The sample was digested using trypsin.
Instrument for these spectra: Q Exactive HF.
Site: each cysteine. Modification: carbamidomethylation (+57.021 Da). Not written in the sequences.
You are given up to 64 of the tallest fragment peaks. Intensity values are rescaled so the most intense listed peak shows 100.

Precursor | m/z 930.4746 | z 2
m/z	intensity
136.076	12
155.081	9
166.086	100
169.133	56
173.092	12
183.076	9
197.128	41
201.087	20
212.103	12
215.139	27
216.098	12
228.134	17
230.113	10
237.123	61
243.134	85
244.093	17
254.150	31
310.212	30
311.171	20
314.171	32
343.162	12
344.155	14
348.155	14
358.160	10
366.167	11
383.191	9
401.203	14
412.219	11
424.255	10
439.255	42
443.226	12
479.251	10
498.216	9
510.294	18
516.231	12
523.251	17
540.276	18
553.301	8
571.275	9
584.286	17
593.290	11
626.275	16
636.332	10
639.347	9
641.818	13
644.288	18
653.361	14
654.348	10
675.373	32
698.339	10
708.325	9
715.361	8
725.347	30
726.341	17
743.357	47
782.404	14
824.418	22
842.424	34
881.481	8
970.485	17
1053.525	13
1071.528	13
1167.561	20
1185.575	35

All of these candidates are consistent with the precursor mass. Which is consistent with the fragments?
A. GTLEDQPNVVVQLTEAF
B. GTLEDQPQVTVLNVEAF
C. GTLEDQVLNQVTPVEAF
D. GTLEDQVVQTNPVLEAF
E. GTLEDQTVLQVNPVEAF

GTLEDQVVQTNPVLEAF, listed as D.

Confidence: 99%
Fragment ions: 166.086 y1, 169.133 int(PV-28), 173.092 int(EA-28), 183.076 int(EA-18), 197.128 int(PV), 201.087 int(EA), 212.103 int(NP), 215.139 int(TL), 216.098 int(TN), 228.134 int(QV), 230.113 int(QT), 237.123 y2, 243.134 int(LE), 244.093 int(DQ), 254.150 b3-18, 310.212 int(PVL), 311.171 int(NPV), 314.171 int(LEA), 343.162 int(DQV), 344.155 int(QTN), 348.155 y3-18, 358.160 int(LED), 366.167 y3, 383.191 b4-18, 401.203 b4, 412.219 int(TNPV), 424.255 int(NPVL), 439.255 int(PVLE), 443.226 int(VQTN), 479.251 y4, 498.216 b5-18, 510.294 int(PVLEA), 516.231 b5, 626.275 b6-18, 644.288 b6, 675.373 y6, 715.361 a7, 725.347 b7-18, 743.357 b7, 824.418 b8-18, 842.424 b8, 970.485 b9, 1053.525 b10-18, 1071.528 b10, 1167.561 b11-18, 1185.575 b11